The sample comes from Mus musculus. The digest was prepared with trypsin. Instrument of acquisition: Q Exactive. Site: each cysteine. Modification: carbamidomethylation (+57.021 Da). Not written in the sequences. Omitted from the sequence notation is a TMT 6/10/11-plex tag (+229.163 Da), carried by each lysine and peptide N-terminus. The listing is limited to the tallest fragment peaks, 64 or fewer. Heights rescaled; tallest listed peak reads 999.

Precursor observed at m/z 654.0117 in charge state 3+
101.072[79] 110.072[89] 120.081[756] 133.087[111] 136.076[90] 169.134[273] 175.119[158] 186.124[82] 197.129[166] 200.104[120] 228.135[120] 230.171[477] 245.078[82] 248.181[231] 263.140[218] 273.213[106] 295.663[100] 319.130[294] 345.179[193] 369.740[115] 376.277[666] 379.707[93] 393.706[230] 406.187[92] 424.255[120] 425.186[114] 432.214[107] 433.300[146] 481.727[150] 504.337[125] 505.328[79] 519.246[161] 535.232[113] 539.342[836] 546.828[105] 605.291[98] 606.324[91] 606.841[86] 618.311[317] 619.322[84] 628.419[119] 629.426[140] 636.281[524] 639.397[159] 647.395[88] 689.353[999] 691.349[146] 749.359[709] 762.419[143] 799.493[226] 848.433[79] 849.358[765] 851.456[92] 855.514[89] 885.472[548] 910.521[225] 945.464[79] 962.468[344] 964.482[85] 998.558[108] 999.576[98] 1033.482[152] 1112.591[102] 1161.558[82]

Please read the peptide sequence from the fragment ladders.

Precursor (3+) at m/z 654.0117: neutral mass 1959.013 Da.

y series, C-terminal residue first, counted from water plus a proton (19.018):
y1 175.119: +156.101 = R
y3 406.187: +231.068 = tentatively A + C(+57.02), order unknown
y4 535.232: +129.045 = E
y5 636.281: +101.049 = T
y6 749.359: +113.078 = L/I
y7 848.433: +99.074 = V
y8 962.468: +114.035 = N
Remainder from the last y ion to MH+: 997.55 = a gap, left open

The b series goes from the N-terminus, and its starting value is a proton (1.007):
b2 519.246: +518.239 = tentatively C(+57.02) + E, after taking off the terminal +229.16, order unknown
b3 618.311: +99.065 = V
b4 689.353: +71.042 = A
b6 885.472: +196.119 = tentatively P + V, order unknown
b7 998.558: +113.086 = L/I
b8 1112.591: +114.033 = N

These steps get as far as [518.239 Da]VA[196.119 Da]LNVLTE[231.068 Da]R, leaving the gaps open. I and L are not distinguished.

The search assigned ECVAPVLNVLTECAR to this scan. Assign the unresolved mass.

[+229.1629]-EC[+57.0215] accounts for the 518.239 gap (calc. 518.236).
PV accounts for the 196.119 gap (calc. 196.121).
C[+57.0215]A accounts for the 231.068 gap (calc. 231.068).
The peptide's calculated mass is 1959.012 Da.

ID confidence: very strong, 99%
Peak annotations: b4 = 689.353 | y6 = 749.359 | b6 = 885.472 | y5 = 636.281 | tag ion = 230.171 | y8 = 962.468 | b3 = 618.311 | b2 = 519.246 | y1 = 175.119 | internal-PVLN = 424.255 | y4 = 535.232 | b7 = 998.558 | b8 = 1112.591 | y3 = 406.187 | y8-NH3 = 945.464 | y7 = 848.433